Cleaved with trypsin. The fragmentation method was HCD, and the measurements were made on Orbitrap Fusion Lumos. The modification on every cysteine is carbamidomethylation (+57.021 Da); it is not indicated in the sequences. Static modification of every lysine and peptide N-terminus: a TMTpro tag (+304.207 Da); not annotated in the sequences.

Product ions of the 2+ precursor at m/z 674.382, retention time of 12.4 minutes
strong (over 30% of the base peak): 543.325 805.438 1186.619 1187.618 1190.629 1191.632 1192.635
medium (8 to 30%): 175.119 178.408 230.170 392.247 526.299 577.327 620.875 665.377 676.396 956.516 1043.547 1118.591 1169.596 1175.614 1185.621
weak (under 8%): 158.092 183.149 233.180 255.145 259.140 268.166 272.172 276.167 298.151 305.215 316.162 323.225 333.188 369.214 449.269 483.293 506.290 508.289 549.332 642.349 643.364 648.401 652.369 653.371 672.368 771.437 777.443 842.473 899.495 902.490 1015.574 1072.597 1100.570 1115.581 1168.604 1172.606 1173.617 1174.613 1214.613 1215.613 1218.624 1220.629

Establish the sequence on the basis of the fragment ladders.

Since the precursor at m/z 674.382 has charge 2+, its neutral mass is 1346.749 Da.

y series, C-terminal residue first, counted from water plus a proton (19.018):
y1 175.119: +156.101 = R
y2 276.167: +101.048 = T
y3 333.188: +57.021 = G
y5 543.325: +210.137 = a gap that fits L/I + P (order open)
y6 672.368: +129.043 = E
y7 771.437: +99.069 = V
y8 842.473: +71.036 = A
y9 899.495: +57.022 = G
y10 956.516: +57.021 = G
The gap from the last y ion to the whole peptide (MH+) is 391.24, which corresponds to S with the terminal +304.21

b ions in order from the N-terminus, measured from a proton (1.007):
b1 392.247: +391.240 = S with the terminal +304.21
b2 449.269: +57.022 = G
b3 506.290: +57.021 = G
b4 577.327: +71.037 = A
b5 676.396: +99.069 = V
b6 805.438: +129.042 = E
b7 902.490: +97.052 = P
b8 1015.574: +113.084 = L/I
b9 1072.597: +57.023 = G
MH+ minus water minus the last b ion: 257.15 = a gap that fits R + T (order open)

The match is the peptide SGGAVEPLGTR. Its calculated mass is 1346.748 Da. The ladders do not distinguish L from I.

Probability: 99%
Fragment assignments: 175.119 y1, 276.167 y2, 333.188 y3, 543.325 y5, 672.368 y6, 771.437 y7, 842.473 y8, 899.495 y9, 956.516 y10, 392.247 b1, 449.269 b2, 506.290 b3, 577.327 b4, 676.396 b5, 805.438 b6, 902.490 b7, 1015.574 b8, 1072.597 b9, 158.092 y1-NH3, 259.140 y2-NH3, 316.162 y3-NH3, 526.299 y5-NH3, 549.332 a4, 648.401 a5, 777.443 a6, 665.377 precursor-H2O++, 268.166 internal-PLG, 369.214 internal-PLGT, 305.215 cleaved tag